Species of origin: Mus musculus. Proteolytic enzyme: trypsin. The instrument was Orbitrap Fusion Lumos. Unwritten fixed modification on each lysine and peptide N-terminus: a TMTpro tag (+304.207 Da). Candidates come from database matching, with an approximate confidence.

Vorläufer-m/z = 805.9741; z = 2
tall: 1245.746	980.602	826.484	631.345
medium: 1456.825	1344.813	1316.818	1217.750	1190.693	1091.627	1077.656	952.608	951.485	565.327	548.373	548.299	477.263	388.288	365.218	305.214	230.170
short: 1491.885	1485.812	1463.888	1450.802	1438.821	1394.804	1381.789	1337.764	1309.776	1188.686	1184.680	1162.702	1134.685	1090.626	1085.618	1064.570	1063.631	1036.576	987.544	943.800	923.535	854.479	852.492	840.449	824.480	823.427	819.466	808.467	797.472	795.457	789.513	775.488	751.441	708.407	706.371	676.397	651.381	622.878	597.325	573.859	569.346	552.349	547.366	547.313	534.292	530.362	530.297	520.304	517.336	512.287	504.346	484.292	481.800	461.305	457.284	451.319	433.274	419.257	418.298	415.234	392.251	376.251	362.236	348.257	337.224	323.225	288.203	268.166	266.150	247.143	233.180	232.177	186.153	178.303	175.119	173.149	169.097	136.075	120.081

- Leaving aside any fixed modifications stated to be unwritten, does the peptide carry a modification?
  No, none.

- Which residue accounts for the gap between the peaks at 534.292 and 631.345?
  With a residue mass of 97.053, proline (P) matches the gap of 97.053.

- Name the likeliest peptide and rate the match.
  GDAKPPAVFT, very strong, 99%

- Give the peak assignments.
  y5 534.29
y6 631.35
y8 1134.69
b1 362.24
b2 477.26
b3 548.30
b4 980.60
b5 1077.66
b7 1245.75
b8 1344.81
b9 1491.89
a3 520.30
a4 952.61
a7 1217.75
a8 1316.82
a9 1463.89
internal-PPA 266.15
internal-PAV 268.17
internal-PPAV 365.22
internal-PAVF 415.23
internal-PPAVF 512.29
Imm-F 120.08
tag ion 305.21